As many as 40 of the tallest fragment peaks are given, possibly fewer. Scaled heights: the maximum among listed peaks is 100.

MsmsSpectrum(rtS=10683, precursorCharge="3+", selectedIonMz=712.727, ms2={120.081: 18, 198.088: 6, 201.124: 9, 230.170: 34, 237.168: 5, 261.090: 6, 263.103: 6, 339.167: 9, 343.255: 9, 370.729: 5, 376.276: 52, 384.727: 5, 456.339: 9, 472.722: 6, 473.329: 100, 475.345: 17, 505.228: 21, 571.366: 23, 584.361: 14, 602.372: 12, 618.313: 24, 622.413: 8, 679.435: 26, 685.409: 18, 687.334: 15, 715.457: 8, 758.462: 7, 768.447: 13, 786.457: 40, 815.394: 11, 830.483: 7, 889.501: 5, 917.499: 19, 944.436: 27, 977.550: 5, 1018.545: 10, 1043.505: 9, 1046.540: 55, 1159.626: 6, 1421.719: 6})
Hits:
1. (+229.16)-LLDNTMEIFDIEPK(+229.16), 99%
PTMs: a TMT 6/10/11-plex tag on the N-terminus and a TMT 6/10/11-plex tag on K14 | Molecular formula: C91[13C]8H160N18[15N]2O29S | Monoisotopic mass: 2135.1590 Da | Share of listed intensity explained: 74% | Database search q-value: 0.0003 | Neutral mass: 2135.159 Da
Fragment ions: 120.08 [immonium F], 230.17 [cleaved tag], 237.17 [y2²⁺], 261.09 [ME internal], 263.10 [FD internal], 343.26 [b1], 376.28 [y1], 456.34 [b2], 473.33 [y2], 505.23 [EIFD internal], 571.37 [b3], 584.36 [y3-H2O], 602.37 [y3], 685.41 [b4], 715.46 [y4], 758.46 [a5], 768.45 [b5-H2O], 786.46 [b5], 830.48 [y5], 889.50 [a6], 917.50 [b6], 977.55 [y6], 1018.55 [a7], 1046.54 [b7], 1159.63 [b8], 1421.72 [b10]

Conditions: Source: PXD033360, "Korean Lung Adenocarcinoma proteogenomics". This sample is of Homo sapiens origin. Conditions of this sample: material: lung tissue; clinical group: never-smoker lung adenocarcinoma without EGFR or ALK alteration; extract: tryptic peptides, high-pH reversed-phase fraction, global proteome; fraction: 20. Protein digestion was performed with trypsin. Fragmentation: HCD; instrument: Q Exactive.